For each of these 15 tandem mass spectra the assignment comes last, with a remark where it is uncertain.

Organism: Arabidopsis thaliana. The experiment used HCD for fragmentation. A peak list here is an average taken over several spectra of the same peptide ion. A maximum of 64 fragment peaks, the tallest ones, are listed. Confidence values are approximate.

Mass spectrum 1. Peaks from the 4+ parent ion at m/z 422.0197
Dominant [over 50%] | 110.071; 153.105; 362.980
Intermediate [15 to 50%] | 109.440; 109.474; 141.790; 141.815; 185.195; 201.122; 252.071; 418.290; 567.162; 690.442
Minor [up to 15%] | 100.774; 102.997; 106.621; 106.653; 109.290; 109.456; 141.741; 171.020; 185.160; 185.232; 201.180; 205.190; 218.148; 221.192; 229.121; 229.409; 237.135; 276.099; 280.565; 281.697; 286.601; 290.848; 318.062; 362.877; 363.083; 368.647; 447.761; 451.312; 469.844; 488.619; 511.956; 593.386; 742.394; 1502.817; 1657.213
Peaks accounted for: imm H = 110.07; b1 = 418.29; y1 = 451.31; y3 = 593.39; y4 = 690.44
Plausible peptides:
#1 (+304.21)-LLDIVHPAAK(+304.21) (probable, 90%)
Mods: an iTRAQ 8-plex tag on the N-terminus and an iTRAQ 8-plex tag on K10
Monoisotopic mass: 1684.0497 Da
Source protein: T-complex protein 1 subunit eta (CCT7, Q9SF16)
Species: Arabidopsis thaliana
Order taken from the database: L2-H6

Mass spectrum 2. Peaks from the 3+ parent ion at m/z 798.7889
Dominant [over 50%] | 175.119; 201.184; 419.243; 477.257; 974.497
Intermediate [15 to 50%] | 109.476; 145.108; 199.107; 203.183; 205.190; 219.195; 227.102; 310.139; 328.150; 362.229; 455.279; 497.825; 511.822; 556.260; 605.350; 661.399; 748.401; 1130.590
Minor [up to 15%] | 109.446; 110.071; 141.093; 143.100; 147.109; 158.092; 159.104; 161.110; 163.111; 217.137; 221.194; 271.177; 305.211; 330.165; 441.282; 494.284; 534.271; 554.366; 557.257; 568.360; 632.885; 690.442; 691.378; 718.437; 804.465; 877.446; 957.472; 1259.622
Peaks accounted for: y1-NH3 = 158.09; y1 = 175.12; internal-PE-CO = 199.11; internal-PE = 227.10; y2-NH3 = 271.18; tag ion = 305.21; internal-PET-H2O = 310.14; internal-PET = 328.15; internal-TLD = 330.17; b1 = 362.23; y3 = 419.24; b3²⁺ = 455.28; b2 = 477.26; b4²⁺ = 511.82; y4 = 534.27; internal-PETLD = 556.26; internal-PETLD iso1 = 557.26; b5²⁺ = 568.36; b6²⁺ = 632.89; b7²⁺ = 661.40; y6 = 748.40; y7 = 877.45; y8-NH3 = 957.47; y8 = 974.50; y10 = 1130.59; y11 = 1259.62
Plausible peptides:
#1 (+304.21)-GDK(+304.21)LIEGVPETLDMLR (confident, 99%)
Mods: an iTRAQ 8-plex tag on the N-terminus and an iTRAQ 8-plex tag on K3
Monoisotopic mass: 2393.3450 Da
Order taken from the database: T11-L12, M14-L15

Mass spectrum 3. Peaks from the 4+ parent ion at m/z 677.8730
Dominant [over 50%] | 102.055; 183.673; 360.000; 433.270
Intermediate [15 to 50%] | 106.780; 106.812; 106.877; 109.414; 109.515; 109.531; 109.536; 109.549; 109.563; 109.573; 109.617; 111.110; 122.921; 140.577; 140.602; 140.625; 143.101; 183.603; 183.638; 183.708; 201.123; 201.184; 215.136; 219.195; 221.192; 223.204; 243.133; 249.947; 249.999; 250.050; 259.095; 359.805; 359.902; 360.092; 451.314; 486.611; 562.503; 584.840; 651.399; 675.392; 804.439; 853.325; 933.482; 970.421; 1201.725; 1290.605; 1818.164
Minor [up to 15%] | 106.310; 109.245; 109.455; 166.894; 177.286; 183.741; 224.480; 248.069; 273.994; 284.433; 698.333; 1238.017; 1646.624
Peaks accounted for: imm E = 102.06; b1 = 433.27; y1 = 451.31; y3 = 651.40; b3 = 675.39; b4 = 804.44; b5 = 933.48; b8 = 1290.61
Plausible peptides:
#1 (+304.21)-QLEEEEIDIIVAEIEAEK(+304.21) (probable, 90%)
Mods: an iTRAQ 8-plex tag on the N-terminus and an iTRAQ 8-plex tag on K18
Monoisotopic mass: 2707.4629 Da
Source protein: Proteasome subunit alpha type-7-A (PAD1, P30186)
Species: Arabidopsis thaliana
Order taken from the database: L2-E3, E6-D8, I9-E15, A16-E17

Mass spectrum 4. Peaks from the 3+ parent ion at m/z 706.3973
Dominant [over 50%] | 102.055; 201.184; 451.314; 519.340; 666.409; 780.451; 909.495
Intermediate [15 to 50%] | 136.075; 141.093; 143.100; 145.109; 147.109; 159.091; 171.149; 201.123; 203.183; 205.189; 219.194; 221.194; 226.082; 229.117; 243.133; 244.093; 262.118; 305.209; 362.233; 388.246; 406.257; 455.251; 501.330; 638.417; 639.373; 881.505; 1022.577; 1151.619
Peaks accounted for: imm E = 102.06; internal-EV-CO = 201.12; internal-NE-H2O = 226.08; internal-EV = 229.12; internal-EL = 243.13; internal-NE = 244.09; internal-FN = 262.12; tag ion = 305.21; b1 = 406.26; y1 = 451.31; b2-H2O = 501.33; b2 = 519.34; a3 = 638.42; y3 = 639.37; b3 = 666.41; b4 = 780.45; a5 = 881.51; b5 = 909.50; b6 = 1022.58; b7 = 1151.62
Plausible peptides:
#1 (+304.21)-TLFNELEVVEGMK(+304.21) (confident, 99%)
Mods: an iTRAQ 8-plex tag on the N-terminus and an iTRAQ 8-plex tag on K13
Monoisotopic mass: 2116.1700 Da
Order taken from the database: V8-E10, G11-M12

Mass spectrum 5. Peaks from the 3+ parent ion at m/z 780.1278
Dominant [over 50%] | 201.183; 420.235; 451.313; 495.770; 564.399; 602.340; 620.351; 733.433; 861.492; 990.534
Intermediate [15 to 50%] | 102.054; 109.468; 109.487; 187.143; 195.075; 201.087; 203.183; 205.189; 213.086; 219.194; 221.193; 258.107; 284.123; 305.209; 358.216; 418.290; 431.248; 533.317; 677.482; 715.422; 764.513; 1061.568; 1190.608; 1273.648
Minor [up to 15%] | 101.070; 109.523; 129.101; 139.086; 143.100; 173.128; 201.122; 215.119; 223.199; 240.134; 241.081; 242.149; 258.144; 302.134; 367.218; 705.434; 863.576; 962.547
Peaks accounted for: imm Q = 101.07; imm E = 102.05; internal-LS-CO = 173.13; internal-EA = 201.09; internal-LS = 201.12; internal-AVS-H2O = 240.13; internal-LQ = 242.15; internal-QE = 258.11; internal-AVS = 258.14; internal-AET-H2O = 284.12; internal-AET = 302.13; tag ion = 305.21; b1 = 420.24; y1 = 451.31; b2 = 533.32; y2 = 564.40; b3-H2O = 602.34; b3 = 620.35; y3 = 677.48; a4 = 705.43; b4-H2O = 715.42; b4 = 733.43; y4 = 764.51; b5 = 861.49; y5 = 863.58; a6 = 962.55; b6 = 990.53; b7 = 1061.57; b8 = 1190.61; b9-H2O = 1273.65
Plausible peptides:
#1 (+304.21)-DLSLQEAETIAVSILK(+304.21) (confident, 99%)
Mods: an iTRAQ 8-plex tag on the N-terminus and an iTRAQ 8-plex tag on K16
Monoisotopic mass: 2337.3617 Da
Source protein: Proteasome subunit alpha type-5-A (PAE1, O81149)
Species: Arabidopsis thaliana
Order taken from the database: T9-A11

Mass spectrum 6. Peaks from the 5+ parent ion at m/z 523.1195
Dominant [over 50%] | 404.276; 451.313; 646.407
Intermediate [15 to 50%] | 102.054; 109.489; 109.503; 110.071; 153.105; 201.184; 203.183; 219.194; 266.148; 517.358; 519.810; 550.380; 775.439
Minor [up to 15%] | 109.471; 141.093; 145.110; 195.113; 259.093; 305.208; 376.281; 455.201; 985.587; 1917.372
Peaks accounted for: imm E = 102.05; imm H = 110.07; internal-PP = 195.11; internal-EE = 259.09; internal-PPA = 266.15; tag ion = 305.21; a1 = 376.28; b1 = 404.28; y1 = 451.31; b2 = 517.36; y2 = 550.38; b3 = 646.41; b4 = 775.44
Plausible peptides:
#1 (+304.21)-VIEEPLIHTFSLPPALVK(+304.21) (probable, 90%)
Mods: an iTRAQ 8-plex tag on the N-terminus and an iTRAQ 8-plex tag on K18
Monoisotopic mass: 2610.5610 Da
Source protein: Allene oxide synthase, chloroplastic (CYP74A, Q96242)
Species: Arabidopsis thaliana
Order taken from the database: P5-L16

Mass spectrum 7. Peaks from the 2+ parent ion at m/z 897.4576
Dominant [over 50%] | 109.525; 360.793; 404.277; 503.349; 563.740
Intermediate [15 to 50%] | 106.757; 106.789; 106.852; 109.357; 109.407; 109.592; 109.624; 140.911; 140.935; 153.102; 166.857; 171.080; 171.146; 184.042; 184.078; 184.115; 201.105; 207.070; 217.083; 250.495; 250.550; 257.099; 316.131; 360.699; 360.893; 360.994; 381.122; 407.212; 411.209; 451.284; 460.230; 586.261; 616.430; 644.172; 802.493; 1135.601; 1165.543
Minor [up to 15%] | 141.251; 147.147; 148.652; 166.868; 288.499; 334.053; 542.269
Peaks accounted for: b1 = 404.28; b2 = 503.35; b3 = 616.43; b5 = 802.49
Plausible peptides:
#1 (+304.21)-VVIADC(+57.02)GQLPMSEA (probable, 90%)
Mods: an iTRAQ 8-plex tag on the N-terminus and carbamidomethylation on C6
Monoisotopic mass: 1792.9006 Da
Source protein: Photosynthetic NDH subunit of lumenal location 5, chloroplastic (PNSL5, Q9ASS6)
Species: Arabidopsis thaliana
Order taken from the database: A4-D5, C6-A14

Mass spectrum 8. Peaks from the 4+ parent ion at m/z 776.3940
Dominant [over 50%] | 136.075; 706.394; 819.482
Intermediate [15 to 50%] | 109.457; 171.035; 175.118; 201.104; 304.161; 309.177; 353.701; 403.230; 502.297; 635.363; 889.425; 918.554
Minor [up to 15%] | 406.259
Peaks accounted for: imm Y = 136.08; y1 = 175.12; y2 = 304.16; y3 = 403.23; b1 = 406.26; y4 = 502.30; b3 = 635.36; b4 = 706.39; b5 = 819.48; b6 = 918.55
Plausible peptides:
#1 (+304.21)-TTQALVFGIYDEPMTGGQC(+57.02)NLVVER (probable, 90%)
Mods: an iTRAQ 8-plex tag on the N-terminus and carbamidomethylation on C19
Monoisotopic mass: 3101.5469 Da
Source protein: Profilin-2 (PRF2, Q42418)
Species: Arabidopsis thaliana
Order taken from the database: T2-Q3, F7-L21

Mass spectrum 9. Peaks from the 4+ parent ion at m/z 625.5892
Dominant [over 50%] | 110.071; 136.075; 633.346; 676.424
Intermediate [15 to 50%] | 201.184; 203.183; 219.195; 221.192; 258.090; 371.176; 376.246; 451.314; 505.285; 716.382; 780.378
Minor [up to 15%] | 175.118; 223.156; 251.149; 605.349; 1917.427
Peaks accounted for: imm H = 110.07; imm Y = 136.08; internal-LH-CO = 223.16; internal-LH = 251.15; internal-PC(+57.02) = 258.09; internal-PC(+57.02)L = 371.18; b1 = 376.25; y1 = 451.31; b2 = 505.29; a4 = 605.35; b4 = 633.35; y3 = 676.42; b5-CH4SO = 716.38; b5 = 780.38
Plausible peptides:
#1 (+304.21)-AEGAM(+15.99)YLFPC(+57.02)LHLPQK(+304.21) (probable, 90%)
Mods: an iTRAQ 8-plex tag on the N-terminus, oxidation on M5, carbamidomethylation on C10 and an iTRAQ 8-plex tag on K16
Monoisotopic mass: 2498.3275 Da
Source protein: Alanine aminotransferase 1, mitochondrial (ALAAT1, F4I7I0)
Species: Arabidopsis thaliana
Order taken from the database: G3-A4, Y6-L13, P14-Q15

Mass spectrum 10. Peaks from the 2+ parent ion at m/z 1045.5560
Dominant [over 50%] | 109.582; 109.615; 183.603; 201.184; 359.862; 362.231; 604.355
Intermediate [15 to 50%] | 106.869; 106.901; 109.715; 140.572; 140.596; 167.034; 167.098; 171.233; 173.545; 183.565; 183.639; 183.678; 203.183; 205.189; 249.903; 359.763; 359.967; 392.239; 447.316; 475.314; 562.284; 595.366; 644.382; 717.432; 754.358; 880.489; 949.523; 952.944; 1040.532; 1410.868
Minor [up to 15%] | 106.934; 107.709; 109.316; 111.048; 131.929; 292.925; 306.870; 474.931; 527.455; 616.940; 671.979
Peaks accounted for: b1 = 362.23; a2 = 447.32; b2 = 475.31; y3 = 595.37; b3 = 604.36; b4 = 717.43; b6 = 1040.53
Plausible peptides:
#1 (+304.21)-GIELYC(+57.02)APTADGSK(+304.21) (confident, 99%)
Mods: an iTRAQ 8-plex tag on the N-terminus, carbamidomethylation on C6 and an iTRAQ 8-plex tag on K14
Monoisotopic mass: 2089.0975 Da
Order taken from the database: Y5-C6, A7-D11, G12-K14

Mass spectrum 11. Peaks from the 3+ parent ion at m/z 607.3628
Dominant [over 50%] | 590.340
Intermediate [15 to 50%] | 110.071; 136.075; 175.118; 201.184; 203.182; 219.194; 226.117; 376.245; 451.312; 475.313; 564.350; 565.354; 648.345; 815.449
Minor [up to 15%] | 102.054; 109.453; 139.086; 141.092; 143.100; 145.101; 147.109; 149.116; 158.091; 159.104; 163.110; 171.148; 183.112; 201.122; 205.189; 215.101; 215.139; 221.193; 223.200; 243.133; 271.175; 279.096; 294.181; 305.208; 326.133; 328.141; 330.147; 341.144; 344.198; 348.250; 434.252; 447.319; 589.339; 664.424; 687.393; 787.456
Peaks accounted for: imm E = 102.05; tag ion = 305.21; internal-DPQ = 341.14; a1 = 348.25; b1 = 376.25; a2 = 447.32; y1 = 451.31; b2 = 475.31; y2 = 565.35; b3 = 590.34; y3 = 664.42; b4 = 687.39; a5 = 787.46; b5 = 815.45
Plausible peptides:
#1 (+304.21)-AVDPQLEVVNK(+304.21) (confident, 99%)
Mods: an iTRAQ 8-plex tag on the N-terminus and an iTRAQ 8-plex tag on K11
Monoisotopic mass: 1819.0665 Da
Source protein: D-glycerate 3-kinase, chloroplastic (GLYK, Q944I4)
Species: Arabidopsis thaliana
Order taken from the database: L6-V8

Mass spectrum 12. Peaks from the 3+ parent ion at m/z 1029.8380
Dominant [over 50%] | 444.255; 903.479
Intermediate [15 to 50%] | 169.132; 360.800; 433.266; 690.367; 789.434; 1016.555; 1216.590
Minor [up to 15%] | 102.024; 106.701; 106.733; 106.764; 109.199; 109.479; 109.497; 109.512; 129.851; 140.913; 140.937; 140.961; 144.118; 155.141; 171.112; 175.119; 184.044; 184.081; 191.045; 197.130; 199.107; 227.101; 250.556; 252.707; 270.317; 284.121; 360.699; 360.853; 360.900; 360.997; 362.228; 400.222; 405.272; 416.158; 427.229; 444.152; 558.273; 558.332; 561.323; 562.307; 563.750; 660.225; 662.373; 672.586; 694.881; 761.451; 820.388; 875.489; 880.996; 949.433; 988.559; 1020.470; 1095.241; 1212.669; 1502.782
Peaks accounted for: internal-PV-CO = 169.13; internal-VA = 171.11; y1 = 175.12; internal-PV = 197.13; internal-PT = 199.11; internal-PE = 227.10; internal-PEG = 284.12; b1 = 362.23; a2 = 405.27; y4-NH3 = 427.23; b2 = 433.27; internal-PEGC(+57.02) = 444.15; y4 = 444.26; b3 = 562.31; internal-PEGC(+57.02)TD = 660.23; a4 = 662.37; b4 = 690.37; a5 = 761.45; b5 = 789.43; y7 = 820.39; a6 = 875.49; b6 = 903.48; y8 = 949.43; a7 = 988.56; b7 = 1016.56; y9 = 1020.47; b9 = 1212.67; y11 = 1216.59
Plausible peptides:
#1 (+304.21)-GAQ(+0.98)QVNLPVPEGC(+57.02)TDPVAENFDPTAR (likely, 65%)
#2 (+304.21)-GAQQ(+0.98)VNLPVPEGC(+57.02)TDPVAENFDPTAR (unlikely, 35%)
Same sequence; the site is what is uncertain.
Source protein: Ribulose bisphosphate carboxylase/oxygenase activase, chloroplastic (RCA, P10896)
Species: Arabidopsis thaliana

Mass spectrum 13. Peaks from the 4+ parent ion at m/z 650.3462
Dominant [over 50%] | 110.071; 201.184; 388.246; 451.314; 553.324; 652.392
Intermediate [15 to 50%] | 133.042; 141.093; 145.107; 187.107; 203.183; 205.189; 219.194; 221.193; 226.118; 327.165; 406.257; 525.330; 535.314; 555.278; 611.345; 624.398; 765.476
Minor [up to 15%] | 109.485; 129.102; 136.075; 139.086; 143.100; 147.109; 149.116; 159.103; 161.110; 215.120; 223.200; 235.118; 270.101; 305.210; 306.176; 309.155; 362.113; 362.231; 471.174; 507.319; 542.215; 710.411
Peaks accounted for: imm H = 110.07; imm C(cam) = 133.04; internal-PQ = 226.12; internal-HP = 235.12; tag ion = 305.21; y2²⁺ = 306.18; internal-PQT-H2O = 309.16; internal-PQT = 327.17; internal-SNC(+57.02) = 362.11; b1 = 406.26; y1 = 451.31; a2 = 525.33; b2-H2O = 535.31; b2 = 553.32; internal-PQTID = 555.28; y2 = 611.35; a3 = 624.40; b3 = 652.39; y3 = 710.41; b4 = 765.48
Plausible peptides:
#1 (+304.21)-TFVIASNC(+57.02)HPQTIDVC(+57.02)K(+304.21) (probable, 90%)
Mods: an iTRAQ 8-plex tag on the N-terminus, carbamidomethylation on C8, carbamidomethylation on C16 and an iTRAQ 8-plex tag on K17
Monoisotopic mass: 2597.3555 Da
Order taken from the database: A5-D14

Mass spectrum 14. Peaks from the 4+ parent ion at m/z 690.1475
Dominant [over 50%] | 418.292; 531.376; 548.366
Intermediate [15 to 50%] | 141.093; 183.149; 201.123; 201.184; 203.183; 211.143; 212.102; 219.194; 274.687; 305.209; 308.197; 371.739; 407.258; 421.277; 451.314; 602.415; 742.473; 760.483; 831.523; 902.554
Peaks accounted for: internal-PI-CO = 183.15; internal-PI = 211.14; y2²⁺ = 274.69; tag ion = 305.21; internal-PPI = 308.20; b1 = 418.29; internal-PPIL = 421.28; y1 = 451.31; b2 = 531.38; y2 = 548.37; b3 = 602.42; b5-H2O = 742.47; b5 = 760.48; b6 = 831.52; b7 = 902.55
Plausible peptides:
#1 (+304.21)-IIAGTAANMGIDIDPPILEPK(+304.21) (probable, 90%)
Mods: an iTRAQ 8-plex tag on the N-terminus and an iTRAQ 8-plex tag on K21
Monoisotopic mass: 2756.5608 Da
Source protein: Large ribosomal subunit protein uL11c (RPL11, Q9MAP3)
Species: Arabidopsis thaliana
Order taken from the database: G4-T5, N8-E19

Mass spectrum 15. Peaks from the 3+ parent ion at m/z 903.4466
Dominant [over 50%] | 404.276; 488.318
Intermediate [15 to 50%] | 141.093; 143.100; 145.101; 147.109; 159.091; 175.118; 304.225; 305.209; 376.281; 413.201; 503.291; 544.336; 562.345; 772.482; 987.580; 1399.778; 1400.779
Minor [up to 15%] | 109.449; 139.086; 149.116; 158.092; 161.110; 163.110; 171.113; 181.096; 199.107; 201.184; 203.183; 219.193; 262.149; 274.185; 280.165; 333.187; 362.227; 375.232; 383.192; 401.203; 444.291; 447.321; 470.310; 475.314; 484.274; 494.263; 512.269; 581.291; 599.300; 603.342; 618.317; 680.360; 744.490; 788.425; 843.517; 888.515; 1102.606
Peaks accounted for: y1-NH3 = 158.09; imm W = 159.09; y1 = 175.12; y2 = 262.15; tag ion = 305.21; y3 = 333.19; b1 = 362.23; a2 = 447.32; b2 = 475.31; y5 = 503.29; b3-H2O = 544.34; b3 = 562.35; y6 = 618.32; a5 = 744.49; b5 = 772.48; y8 = 788.43; b6 = 843.52; b8 = 987.58
Plausible peptides:
#1 (+304.21)-GLSPLAGSNEESWC(+57.02)QGLDGLASR (confident, 99%)
Mods: an iTRAQ 8-plex tag on the N-terminus and carbamidomethylation on C14
Monoisotopic mass: 2707.3178 Da
Source protein: Fructose-bisphosphate aldolase 3, chloroplastic (FBA3, Q9ZU52)
Species: Arabidopsis thaliana
Order taken from the database: P4-L5, G7-S8, N9-Q15, G16-L17, G19-L20